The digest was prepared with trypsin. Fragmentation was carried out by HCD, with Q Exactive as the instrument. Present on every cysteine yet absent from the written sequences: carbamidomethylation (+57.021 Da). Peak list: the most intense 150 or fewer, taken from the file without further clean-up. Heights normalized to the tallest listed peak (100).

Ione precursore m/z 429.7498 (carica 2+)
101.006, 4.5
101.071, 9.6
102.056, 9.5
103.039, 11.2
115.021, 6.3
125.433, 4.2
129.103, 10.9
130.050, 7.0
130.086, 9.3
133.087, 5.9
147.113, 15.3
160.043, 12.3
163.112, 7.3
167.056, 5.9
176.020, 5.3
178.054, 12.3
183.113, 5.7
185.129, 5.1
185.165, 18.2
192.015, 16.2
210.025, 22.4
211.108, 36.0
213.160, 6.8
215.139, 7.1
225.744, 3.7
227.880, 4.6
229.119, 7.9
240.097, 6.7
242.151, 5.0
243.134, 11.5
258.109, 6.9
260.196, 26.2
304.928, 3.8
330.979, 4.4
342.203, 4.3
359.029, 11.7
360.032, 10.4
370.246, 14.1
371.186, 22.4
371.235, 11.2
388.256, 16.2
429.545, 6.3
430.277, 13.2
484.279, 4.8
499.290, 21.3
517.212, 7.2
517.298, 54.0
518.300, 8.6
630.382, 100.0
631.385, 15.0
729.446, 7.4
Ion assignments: 147.113 y1, 260.196 y2, 388.256 y3, 517.298 y4, 630.382 y5, 229.119 b2, 342.203 b3, 129.103 y1-H2O, 130.086 y1-NH3, 370.246 y3-H2O, 499.290 y4-H2O, 211.108 b2-H2O, 215.139 int EL-CO, 240.097 int EQ-H2O, 242.151 int QL, 243.134 int EL, 258.109 int EQ, 484.279 int LEQL, 101.071 imm. Q, 102.056 imm. E, 518.300 y4 iso1, 631.385 y5 iso1
Assignment: VELEQLK
ID confidence: tentative
Close rivals: EVLEIQK (doubtful); EVIELQK (doubtful)
Observed mass: 857.485 Da